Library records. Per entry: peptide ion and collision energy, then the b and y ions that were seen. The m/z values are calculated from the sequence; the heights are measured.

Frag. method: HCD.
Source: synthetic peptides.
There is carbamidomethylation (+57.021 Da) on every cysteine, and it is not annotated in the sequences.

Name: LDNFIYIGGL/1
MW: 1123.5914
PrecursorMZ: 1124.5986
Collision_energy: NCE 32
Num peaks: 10
132.102 4 y1
189.123 5 y2
229.118 10 b2
246.145 10 y3
343.161 83 b3
359.229 9 y4
490.230 100 b4
522.292 8 y5
603.314 28 b5
766.377 21 b6

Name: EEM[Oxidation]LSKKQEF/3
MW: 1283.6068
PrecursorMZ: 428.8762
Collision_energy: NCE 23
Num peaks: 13
166.086 41 y1
259.092 2 b2
295.129 1 y2
340.192 10 y5^2
383.708 90 y6^2
406.128 1 b3
440.250 100 y7^2
495.750 2 b8^2
513.768 92 y8^2
560.271 10 b9^2
578.289 18 y9^2
679.377 2 y5
766.409 2 y6

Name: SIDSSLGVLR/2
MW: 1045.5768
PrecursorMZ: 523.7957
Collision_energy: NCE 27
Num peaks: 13
175.119 2 y1
201.123 35 b2
288.203 4 y2
316.150 11 b3
387.271 2 y3
403.182 2 b4
444.293 21 y4
480.280 1 y9^2
490.214 1 b5
557.377 11 y5
644.409 12 y6
731.441 18 y7
846.468 100 y8